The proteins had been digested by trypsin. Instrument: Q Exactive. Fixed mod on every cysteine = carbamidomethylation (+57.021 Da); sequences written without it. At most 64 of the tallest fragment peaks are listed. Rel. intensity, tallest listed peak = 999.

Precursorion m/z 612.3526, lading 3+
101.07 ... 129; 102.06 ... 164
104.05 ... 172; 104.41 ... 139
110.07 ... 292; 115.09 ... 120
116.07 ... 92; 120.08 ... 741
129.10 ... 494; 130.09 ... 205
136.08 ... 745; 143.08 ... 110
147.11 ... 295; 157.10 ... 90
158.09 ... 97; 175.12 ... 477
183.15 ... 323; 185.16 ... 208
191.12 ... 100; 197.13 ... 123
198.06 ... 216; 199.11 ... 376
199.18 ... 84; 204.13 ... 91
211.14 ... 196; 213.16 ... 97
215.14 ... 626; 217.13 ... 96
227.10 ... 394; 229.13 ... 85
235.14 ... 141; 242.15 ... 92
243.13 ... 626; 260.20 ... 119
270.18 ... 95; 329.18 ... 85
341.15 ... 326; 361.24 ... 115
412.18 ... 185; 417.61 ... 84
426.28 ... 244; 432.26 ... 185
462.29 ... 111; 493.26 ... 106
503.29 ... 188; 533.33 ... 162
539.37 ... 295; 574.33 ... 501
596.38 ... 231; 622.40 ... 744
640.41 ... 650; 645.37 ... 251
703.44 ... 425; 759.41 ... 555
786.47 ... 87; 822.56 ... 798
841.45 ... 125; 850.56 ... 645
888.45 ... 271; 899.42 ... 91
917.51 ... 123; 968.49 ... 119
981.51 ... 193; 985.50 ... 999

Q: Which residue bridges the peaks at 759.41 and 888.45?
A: It works out to 129.04, which fits glutamate (E) (residue mass 129.04).

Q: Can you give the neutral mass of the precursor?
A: The neutral mass is 1834.036 Da, from (m/z − 1.00728) × 3.

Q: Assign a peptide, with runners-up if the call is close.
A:
#1 RAVVLTPLPENAAASVAR (99%)

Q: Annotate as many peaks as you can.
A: 102.06 imm. E, 158.09 y1-17, 175.12 y1, 229.13 y2-17, 270.18 int. AVV, 329.18 int. AASV, 341.15 int. PEN, 412.18 int. PENA, 426.28 b4, 432.26 y4, 493.26 y10^2+, 503.29 y5, 539.37 b5, 574.33 y6, 622.40 b6-18, 640.41 b6, 645.37 y7, 759.41 y8, 888.45 y9, 968.49 y10-17, 985.50 y10

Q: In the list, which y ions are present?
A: y1, y4, y5, y6, y7, y8, y9 and y10.